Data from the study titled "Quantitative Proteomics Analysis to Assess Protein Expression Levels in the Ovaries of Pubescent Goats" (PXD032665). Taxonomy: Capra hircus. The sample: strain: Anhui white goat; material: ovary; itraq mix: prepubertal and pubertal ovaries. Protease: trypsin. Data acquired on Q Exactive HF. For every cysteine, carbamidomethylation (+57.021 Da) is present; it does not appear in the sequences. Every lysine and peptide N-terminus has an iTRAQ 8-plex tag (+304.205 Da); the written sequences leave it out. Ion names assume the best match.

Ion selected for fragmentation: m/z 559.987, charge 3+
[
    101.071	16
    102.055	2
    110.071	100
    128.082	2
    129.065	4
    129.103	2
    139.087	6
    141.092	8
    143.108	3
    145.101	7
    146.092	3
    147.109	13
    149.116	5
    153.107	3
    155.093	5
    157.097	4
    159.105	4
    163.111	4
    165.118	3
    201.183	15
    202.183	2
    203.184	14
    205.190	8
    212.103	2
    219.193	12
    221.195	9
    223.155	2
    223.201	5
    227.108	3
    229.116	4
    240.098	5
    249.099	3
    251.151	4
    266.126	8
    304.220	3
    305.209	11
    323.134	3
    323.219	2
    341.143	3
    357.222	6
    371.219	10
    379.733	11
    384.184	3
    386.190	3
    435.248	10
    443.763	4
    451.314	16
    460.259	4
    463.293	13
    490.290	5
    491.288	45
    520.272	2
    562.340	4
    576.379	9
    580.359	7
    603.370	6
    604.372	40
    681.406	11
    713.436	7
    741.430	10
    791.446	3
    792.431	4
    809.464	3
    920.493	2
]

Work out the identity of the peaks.
y1 +K = 451.31; y2 +E = 580.36; y3 +T = 681.41; y4 +Q = 809.46; b1 +W = 491.29; b2 +L = 604.37; b3 +H = 741.43; b3++ = 371.22; b4++ +Q = 435.25; y2-H2O = 562.34; y4-H2O = 791.45; y4-NH3 = 792.43; y5-NH3 = 920.49; y5-H2O++ = 460.26; a1 = 463.29; a2 = 576.38; a3 = 713.44; internal LH-CO = 223.16; internal LH = 251.15; internal HQ = 266.13; imm Q = 101.07; imm E = 102.06; imm H = 110.07; cleaved tag = 305.21

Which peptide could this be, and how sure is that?
WLHQQTEK (prob. 99%)

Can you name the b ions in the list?
b1, b2, b3 and b4.

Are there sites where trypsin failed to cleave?
Zero missed sites.